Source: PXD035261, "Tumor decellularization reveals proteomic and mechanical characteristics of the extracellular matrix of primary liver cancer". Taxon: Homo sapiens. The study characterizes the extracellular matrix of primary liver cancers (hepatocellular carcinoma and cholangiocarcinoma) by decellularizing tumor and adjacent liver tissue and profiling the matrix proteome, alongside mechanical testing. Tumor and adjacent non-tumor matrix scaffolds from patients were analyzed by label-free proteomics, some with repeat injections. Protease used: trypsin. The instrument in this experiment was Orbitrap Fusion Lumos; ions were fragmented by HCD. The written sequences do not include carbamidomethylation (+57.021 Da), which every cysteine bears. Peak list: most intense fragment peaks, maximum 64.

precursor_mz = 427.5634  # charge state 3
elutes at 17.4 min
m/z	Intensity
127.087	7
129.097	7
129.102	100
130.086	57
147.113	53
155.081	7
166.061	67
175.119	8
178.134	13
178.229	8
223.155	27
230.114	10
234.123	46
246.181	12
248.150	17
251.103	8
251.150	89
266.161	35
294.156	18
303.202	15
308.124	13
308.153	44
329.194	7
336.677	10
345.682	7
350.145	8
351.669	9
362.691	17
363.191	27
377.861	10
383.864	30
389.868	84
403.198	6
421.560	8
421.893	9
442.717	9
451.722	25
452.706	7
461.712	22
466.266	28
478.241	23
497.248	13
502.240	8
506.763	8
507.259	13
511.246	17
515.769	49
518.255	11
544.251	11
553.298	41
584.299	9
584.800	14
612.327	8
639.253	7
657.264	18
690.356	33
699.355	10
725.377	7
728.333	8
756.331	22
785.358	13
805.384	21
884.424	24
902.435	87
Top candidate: IHKPDHSYGVK
Match confidence: near certain, 99%
PTMs: none | Chemical formula: C58H89N17O16 | Precursor error: +0.8 ppm | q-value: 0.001 | Source protein: Collagen alpha-6(VI) chain (COL6A6, A6NMZ7) | Taxon: Homo sapiens | Measured neutral mass: 1279.668 Da
Assigned peaks: 129.102 y1-H2O, 130.086 y1-NH3, 147.113 y1, 223.155 a2, 246.181 y2, 251.103 internal SY, 251.150 b2, 266.161 internal HK, 303.202 y3, 308.124 internal SYG, 336.677 y6-H2O(2+), 345.682 y6(2+), 350.145 internal PDH, 389.868 y10(3+), 403.198 y7(2+), 421.560 precursor-H2O(3+), 421.893 precursor-H2O(3+) 13C, 442.717 y8-H2O(2+), 451.722 y8(2+), 466.266 y4, 478.241 internal HKPD, 506.763 y9-H2O(2+), 507.259 y9-NH3(2+), 515.769 y9(2+), 518.255 b9(2+), 553.298 y5, 584.299 y10(2+), 657.264 internal PDHSYG, 690.356 y6, 805.384 y7, 884.424 y8-H2O, 902.435 y8